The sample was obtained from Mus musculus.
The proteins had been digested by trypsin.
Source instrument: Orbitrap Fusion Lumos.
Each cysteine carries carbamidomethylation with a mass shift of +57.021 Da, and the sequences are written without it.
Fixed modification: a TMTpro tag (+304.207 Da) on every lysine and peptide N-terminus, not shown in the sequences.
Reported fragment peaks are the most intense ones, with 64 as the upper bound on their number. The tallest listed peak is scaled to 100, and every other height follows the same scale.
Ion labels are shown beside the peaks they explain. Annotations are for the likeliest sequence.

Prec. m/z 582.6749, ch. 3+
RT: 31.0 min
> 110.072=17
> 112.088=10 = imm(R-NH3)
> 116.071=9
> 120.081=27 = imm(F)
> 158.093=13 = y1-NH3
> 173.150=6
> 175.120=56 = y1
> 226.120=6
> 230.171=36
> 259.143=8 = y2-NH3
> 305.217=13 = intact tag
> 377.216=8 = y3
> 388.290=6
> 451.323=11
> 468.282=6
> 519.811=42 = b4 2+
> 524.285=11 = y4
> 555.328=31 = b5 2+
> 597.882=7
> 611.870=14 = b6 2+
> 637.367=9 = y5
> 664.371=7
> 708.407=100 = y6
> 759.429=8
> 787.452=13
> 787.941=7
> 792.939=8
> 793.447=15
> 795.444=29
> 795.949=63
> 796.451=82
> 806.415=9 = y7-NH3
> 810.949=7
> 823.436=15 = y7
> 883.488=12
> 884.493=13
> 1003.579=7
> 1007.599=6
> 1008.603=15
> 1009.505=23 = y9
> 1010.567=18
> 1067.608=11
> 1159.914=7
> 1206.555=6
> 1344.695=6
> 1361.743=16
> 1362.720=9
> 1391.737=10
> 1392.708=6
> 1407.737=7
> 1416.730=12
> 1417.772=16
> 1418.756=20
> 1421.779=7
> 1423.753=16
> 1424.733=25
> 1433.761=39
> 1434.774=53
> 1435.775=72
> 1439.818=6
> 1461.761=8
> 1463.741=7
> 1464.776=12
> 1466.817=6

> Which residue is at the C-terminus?
It is arginine (R).

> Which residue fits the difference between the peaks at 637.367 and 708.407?
Gap: 71.040 | Match: alanine (A) | Residue mass: 71.037

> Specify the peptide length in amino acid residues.
10 residues.

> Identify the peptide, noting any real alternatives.
KGEDALFTTR
Confidence: very high, 99%
Other possibilities: -

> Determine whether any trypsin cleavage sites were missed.
The sequence shows 1: after K1.

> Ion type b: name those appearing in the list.
b4, b5 and b6.

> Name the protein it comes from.
Translocation protein SEC62 (Sec62, Q8BU14), residues 66 to 75.